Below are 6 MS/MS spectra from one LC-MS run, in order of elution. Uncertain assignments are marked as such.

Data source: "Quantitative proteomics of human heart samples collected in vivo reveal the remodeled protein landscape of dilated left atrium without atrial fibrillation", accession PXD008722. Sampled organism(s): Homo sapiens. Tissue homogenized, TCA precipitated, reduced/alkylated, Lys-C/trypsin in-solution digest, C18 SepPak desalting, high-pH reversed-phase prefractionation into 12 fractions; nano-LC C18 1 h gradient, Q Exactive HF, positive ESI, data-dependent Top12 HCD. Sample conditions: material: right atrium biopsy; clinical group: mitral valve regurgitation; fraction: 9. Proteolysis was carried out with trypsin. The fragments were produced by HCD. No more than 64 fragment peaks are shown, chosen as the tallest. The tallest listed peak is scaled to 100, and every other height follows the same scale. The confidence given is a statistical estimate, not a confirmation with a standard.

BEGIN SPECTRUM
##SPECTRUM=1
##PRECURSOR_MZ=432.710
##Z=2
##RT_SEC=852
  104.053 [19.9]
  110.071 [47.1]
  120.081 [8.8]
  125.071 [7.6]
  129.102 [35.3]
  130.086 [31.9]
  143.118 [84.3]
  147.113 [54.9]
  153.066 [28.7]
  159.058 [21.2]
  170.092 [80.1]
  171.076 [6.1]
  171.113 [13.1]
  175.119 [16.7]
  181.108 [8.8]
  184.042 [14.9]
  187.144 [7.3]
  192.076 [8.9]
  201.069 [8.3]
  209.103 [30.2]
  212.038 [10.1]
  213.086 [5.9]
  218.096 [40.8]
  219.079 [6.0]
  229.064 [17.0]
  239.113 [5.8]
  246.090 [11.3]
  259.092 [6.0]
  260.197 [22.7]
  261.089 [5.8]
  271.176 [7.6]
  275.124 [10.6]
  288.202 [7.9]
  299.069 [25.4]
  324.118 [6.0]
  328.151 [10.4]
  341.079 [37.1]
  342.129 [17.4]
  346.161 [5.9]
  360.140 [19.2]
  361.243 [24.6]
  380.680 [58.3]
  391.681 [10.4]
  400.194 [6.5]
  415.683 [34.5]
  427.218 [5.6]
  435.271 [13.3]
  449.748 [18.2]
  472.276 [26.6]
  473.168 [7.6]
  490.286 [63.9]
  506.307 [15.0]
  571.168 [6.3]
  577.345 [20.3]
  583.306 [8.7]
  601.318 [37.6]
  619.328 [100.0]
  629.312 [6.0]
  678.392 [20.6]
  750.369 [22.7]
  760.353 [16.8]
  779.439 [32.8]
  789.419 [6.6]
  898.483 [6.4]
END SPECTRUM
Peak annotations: 104.053 is imm. M; 129.102 is y1-H2O; 130.086 is y1-NH3; 147.113 is y1; 218.096 is a2; 229.064 is b2-NH3; 246.090 is b2; 260.197 is y2; 342.129 is int(EQ[Deamidated]T-H2O); 360.140 is int(EQ[Deamidated]T); 361.243 is y3; 472.276 is y4-H2O; 490.286 is y4; 601.318 is y5-H2O; 619.328 is y5; 750.369 is y6
Call: NMEQ[Deamidated]TIK
P(correct): 0.99
Monoisotopic mass: 863.4059 Da

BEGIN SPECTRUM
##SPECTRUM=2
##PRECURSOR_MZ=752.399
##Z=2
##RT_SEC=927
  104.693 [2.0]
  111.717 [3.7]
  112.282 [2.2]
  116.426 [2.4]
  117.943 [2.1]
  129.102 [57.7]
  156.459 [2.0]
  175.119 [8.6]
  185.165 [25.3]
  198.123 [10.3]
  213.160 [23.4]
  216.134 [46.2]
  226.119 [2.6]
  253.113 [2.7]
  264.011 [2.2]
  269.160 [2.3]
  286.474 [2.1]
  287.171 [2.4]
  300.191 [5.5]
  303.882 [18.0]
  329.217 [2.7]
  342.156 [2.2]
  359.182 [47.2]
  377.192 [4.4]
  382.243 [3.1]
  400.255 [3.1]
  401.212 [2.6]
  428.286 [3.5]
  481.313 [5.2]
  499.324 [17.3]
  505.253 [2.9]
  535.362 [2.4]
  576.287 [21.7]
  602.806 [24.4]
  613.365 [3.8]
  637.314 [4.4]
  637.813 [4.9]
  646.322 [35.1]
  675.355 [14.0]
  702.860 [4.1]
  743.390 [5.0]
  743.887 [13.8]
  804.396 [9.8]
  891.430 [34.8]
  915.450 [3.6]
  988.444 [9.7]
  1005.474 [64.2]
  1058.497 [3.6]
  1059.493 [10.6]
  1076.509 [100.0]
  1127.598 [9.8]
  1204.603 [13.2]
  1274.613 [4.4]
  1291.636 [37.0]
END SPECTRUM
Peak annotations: 175.119 is y1; 185.165 is a2; 198.123 is int(SK-H2O); 213.160 is b2; 216.134 is int(SK); 269.160 is int(SKA-H2O); 287.171 is int(SKA); 300.191 is b3; 329.217 is int(LSK); 359.182 is y2-H2O; 377.192 is y2; 400.255 is int(LSKA); 401.212 is int(SKAN); 428.286 is b4; 481.313 is b5-H2O; 499.324 is b5; 505.253 is y3; 576.287 is y4; 602.806 is y10²⁺; 613.365 is b6; 637.314 is y11-H2O²⁺; 637.813 is y11-NH3²⁺; 646.322 is y11²⁺; 675.355 is y5; 702.860 is y12²⁺; 743.390 is precursor-H2O²⁺; 743.887 is precursor-NH3²⁺; 804.396 is y6; 891.430 is y7; 988.444 is y8-NH3; 1005.474 is y8; 1058.497 is y9-H2O; 1059.493 is y9-NH3; 1076.509 is y9; 1127.598 is b11; 1204.603 is y10; 1274.613 is y11-NH3; 1291.636 is y11
Call: VLSKANSEVAQW[Oxidation]R
P(correct): 0.90
Monoisotopic mass: 1502.7841 Da

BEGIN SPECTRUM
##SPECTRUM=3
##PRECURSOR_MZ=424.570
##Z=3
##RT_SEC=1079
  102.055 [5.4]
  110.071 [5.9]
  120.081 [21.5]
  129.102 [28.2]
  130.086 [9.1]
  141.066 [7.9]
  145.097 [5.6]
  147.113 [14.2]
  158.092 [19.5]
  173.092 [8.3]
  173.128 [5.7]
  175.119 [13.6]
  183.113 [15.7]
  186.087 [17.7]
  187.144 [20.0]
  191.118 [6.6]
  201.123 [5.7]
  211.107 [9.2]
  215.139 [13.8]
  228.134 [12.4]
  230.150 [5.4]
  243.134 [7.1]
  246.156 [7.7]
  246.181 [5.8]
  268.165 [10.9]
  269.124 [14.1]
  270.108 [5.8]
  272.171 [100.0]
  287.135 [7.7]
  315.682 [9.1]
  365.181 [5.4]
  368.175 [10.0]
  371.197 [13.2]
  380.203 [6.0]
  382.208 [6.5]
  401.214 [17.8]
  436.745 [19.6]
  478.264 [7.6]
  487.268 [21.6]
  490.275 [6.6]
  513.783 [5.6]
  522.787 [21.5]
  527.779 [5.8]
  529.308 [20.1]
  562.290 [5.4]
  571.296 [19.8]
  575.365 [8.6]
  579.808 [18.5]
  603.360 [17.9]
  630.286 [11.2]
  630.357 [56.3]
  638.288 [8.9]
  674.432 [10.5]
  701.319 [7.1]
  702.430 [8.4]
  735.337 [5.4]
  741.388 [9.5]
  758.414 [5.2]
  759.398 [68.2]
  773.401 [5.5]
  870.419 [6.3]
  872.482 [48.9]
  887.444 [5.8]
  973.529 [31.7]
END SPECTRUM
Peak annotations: 102.055 is imm. E; 145.097 is int(AT-CO); 158.092 is y1-NH3; 173.092 is int(AT); 175.119 is y1; 186.087 is int(NA); 187.144 is int(TL-CO); 211.107 is b2-NH3; 215.139 is int(TL); 228.134 is b2; 230.150 is int(TK); 243.134 is int(LE); 269.124 is int(NAT-H2O); 272.171 is y2; 287.135 is int(NAT); 315.682 is y5²⁺; 371.197 is y6-H2O²⁺; 380.203 is y6²⁺; 382.208 is b4-H2O; 401.214 is y3; 436.745 is y7²⁺; 478.264 is y8-H2O²⁺; 487.268 is y8²⁺; 513.783 is y9-H2O²⁺; 522.787 is y9²⁺; 529.308 is y4; 571.296 is y10-NH3²⁺; 579.808 is y10²⁺; 630.357 is y5; 741.388 is y6-H2O; 759.398 is y6; 872.482 is y7; 973.529 is y8
Call: INATLETKQ[Deamidated]PR
P(correct): 0.99
Monoisotopic mass: 1270.6881 Da

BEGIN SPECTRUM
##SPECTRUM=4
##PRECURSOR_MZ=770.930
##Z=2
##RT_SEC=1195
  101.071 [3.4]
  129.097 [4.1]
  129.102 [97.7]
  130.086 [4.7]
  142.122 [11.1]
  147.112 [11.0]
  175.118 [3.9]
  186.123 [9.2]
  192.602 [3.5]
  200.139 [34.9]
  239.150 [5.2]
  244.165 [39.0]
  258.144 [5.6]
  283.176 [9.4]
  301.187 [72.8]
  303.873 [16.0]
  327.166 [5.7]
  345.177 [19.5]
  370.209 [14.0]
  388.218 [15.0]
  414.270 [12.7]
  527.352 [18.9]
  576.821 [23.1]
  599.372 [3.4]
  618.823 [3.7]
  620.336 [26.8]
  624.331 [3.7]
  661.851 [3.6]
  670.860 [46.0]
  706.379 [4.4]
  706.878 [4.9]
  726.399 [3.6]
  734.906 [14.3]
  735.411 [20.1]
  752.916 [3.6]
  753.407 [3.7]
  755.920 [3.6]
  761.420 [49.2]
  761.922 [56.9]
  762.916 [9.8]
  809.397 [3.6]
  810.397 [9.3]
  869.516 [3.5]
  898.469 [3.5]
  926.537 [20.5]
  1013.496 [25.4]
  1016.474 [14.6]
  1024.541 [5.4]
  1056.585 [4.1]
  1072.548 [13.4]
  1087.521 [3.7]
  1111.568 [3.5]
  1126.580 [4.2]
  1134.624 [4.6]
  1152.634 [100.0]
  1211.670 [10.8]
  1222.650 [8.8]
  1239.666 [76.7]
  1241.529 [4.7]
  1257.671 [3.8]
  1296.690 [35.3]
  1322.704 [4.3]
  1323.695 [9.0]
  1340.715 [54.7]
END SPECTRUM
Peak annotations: 129.102 is y1-H2O; 130.086 is y1-NH3; 147.112 is y1; 200.139 is b2; 244.165 is y2; 283.176 is b3-H2O; 301.187 is b3; 327.166 is b7-H2O²⁺; 370.209 is b4-H2O; 388.218 is b4; 414.270 is y4; 527.352 is y5; 576.821 is y11²⁺; 620.336 is b12²⁺; 661.851 is y13-H2O²⁺; 670.860 is y13²⁺; 726.399 is y14-NH3²⁺; 734.906 is y14²⁺; 735.411 is y14²⁺ M+1; 761.420 is precursor-H2O²⁺; 761.922 is precursor-H2O²⁺ M+1; 869.516 is y8; 898.469 is b9; 926.537 is y9; 1013.496 is b10; 1126.580 is b11; 1134.624 is y11-H2O; 1152.634 is y11; 1211.670 is a12; 1222.650 is b12-NH3; 1239.666 is b12; 1296.690 is b13; 1322.704 is y13-H2O; 1323.695 is y13-NH3; 1340.715 is y13
Call: AKTSPEGARDLLGPK selected as M+1
P(correct): 0.99
Monoisotopic mass: 1538.8417 Da
Organism: Homo sapiens

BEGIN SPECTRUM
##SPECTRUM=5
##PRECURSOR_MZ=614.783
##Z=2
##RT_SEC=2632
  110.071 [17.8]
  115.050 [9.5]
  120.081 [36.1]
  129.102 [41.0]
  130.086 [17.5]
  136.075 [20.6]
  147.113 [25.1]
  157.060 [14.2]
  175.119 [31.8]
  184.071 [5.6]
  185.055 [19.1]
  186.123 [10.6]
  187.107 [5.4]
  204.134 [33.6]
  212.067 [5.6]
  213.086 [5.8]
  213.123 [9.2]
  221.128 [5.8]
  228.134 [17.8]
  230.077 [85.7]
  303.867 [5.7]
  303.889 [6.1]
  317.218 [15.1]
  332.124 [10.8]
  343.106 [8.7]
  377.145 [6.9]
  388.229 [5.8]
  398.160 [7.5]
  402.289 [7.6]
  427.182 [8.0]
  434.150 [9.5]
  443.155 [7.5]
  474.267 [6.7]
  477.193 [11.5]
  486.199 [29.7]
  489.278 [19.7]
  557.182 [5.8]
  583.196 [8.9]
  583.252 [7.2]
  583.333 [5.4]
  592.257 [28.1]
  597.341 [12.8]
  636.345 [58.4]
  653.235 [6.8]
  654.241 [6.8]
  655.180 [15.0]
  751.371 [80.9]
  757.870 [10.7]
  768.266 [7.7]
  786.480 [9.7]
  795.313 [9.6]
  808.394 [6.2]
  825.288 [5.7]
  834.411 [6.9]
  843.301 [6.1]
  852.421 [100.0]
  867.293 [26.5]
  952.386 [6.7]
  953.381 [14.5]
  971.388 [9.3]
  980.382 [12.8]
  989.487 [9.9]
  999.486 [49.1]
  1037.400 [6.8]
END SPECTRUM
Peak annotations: 120.081 is imm. F; 175.119 is y1; 212.067 is b2-H2O; 230.077 is b2; 377.145 is b3; 388.229 is y3; 489.278 is y4; 636.345 is y5; 751.371 is y6; 834.411 is y7-H2O; 852.421 is y7; 999.486 is y8
Call: NN[Deamidated]FTDFTNVR
P(correct): 0.55
Not ruled out: N[Deamidated]NFTDFTNVR (confidence 0.45)
Too few site-determining ions to place the modification firmly.
Organism: Homo sapiens

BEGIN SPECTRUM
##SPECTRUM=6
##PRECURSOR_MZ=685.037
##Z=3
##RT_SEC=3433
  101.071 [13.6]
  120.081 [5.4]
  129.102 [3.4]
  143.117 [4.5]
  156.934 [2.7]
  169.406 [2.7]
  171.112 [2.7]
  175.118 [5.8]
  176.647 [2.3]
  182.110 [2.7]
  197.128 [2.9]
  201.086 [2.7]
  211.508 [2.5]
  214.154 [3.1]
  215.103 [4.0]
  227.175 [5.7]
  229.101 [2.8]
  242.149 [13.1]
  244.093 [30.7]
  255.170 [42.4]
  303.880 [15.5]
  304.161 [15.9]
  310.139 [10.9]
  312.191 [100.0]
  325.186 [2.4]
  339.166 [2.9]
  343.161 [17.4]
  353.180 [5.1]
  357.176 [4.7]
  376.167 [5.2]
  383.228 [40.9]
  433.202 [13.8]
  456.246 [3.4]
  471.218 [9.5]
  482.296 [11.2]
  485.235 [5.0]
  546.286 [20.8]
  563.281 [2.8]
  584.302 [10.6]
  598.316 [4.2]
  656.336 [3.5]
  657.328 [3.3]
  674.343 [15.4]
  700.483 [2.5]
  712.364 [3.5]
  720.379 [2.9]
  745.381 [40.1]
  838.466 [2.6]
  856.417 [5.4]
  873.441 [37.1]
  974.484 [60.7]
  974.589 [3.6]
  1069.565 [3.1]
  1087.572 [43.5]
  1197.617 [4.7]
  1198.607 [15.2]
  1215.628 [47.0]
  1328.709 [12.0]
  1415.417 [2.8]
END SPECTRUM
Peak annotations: 101.071 is imm. Q; 143.117 is int(IG-CO); 171.112 is int(IG); 175.118 is y1; 214.154 is int(QI-CO); 215.103 is int(VD); 227.175 is a2; 242.149 is int(QI); 244.093 is int(DQ); 255.170 is b2; 304.161 is y2; 312.191 is b3; 343.161 is int(VDQ); 357.176 is int(DQI); 383.228 is b4; 433.202 is y3; 456.246 is int(VDQI); 482.296 is b5; 485.235 is int(DQIQ); 546.286 is y4; 656.336 is y5-H2O; 674.343 is y5; 720.379 is y12-NH3²⁺; 745.381 is y6; 838.466 is b8; 856.417 is y7-NH3; 873.441 is y7; 974.484 is y8; 1069.565 is y9-H2O; 1087.572 is y9; 1197.617 is y10-H2O; 1198.607 is y10-NH3; 1215.628 is y10; 1328.709 is y11
Call: [Formyl]-IIGAVDQIQLTQAQLEER
P(correct): 0.85
Monoisotopic mass: 2052.0851 Da
Organism: Homo sapiens